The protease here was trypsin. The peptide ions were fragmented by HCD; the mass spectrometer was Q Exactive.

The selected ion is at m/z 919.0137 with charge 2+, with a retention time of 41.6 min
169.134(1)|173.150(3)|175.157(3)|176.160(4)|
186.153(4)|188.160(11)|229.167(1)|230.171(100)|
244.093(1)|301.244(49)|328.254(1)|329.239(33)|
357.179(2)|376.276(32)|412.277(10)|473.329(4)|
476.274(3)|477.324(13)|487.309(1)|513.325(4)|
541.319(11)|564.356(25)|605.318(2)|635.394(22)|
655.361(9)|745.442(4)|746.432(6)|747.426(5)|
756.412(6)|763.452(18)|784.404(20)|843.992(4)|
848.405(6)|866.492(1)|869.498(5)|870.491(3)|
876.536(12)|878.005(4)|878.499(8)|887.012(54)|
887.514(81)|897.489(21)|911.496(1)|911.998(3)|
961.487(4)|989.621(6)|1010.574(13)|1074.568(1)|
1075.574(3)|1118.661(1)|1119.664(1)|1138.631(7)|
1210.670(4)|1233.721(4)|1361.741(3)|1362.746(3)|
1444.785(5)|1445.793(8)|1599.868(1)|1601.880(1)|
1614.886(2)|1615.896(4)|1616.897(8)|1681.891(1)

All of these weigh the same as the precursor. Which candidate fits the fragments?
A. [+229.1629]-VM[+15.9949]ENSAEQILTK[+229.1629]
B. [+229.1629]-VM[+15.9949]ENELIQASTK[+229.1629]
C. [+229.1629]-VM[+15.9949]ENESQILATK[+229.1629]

B: [+229.1629]-VM[+15.9949]ENELIQASTK[+229.1629]. Per candidate, the matched b and y ions number 7 for A, 15 for B and 9 for C.

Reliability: secure, 99%
Peak assignments: 230.171 tag ion; 887.514 prec-CH4SO++ isotope; 887.012 prec-CH4SO++; 301.244 a1; 329.239 b1; 376.276 y1; 564.356 y3; 635.394 y4; 897.489 b6-CH4SO; 784.404 b5-CH4SO; 763.452 y5; 477.324 y2; 1010.574 b7-CH4SO; 876.536 y6; 541.319 b3-CH4SO; 412.277 b2-CH4SO; 655.361 b4-CH4SO; 1445.793 y11-CH4SO isotope; 1138.631 b8-CH4SO; 746.432 y5-NH3; 989.621 y7; 848.405 b5; 1444.785 y11-CH4SO; 961.487 b6; 745.442 y5-H2O; 1362.746 y10 isotope; 1361.741 y10; 476.274 b2; 605.318 b3; 357.179 internal NEL; 1119.664 y8 isotope; 1074.568 b7; 1118.661 y8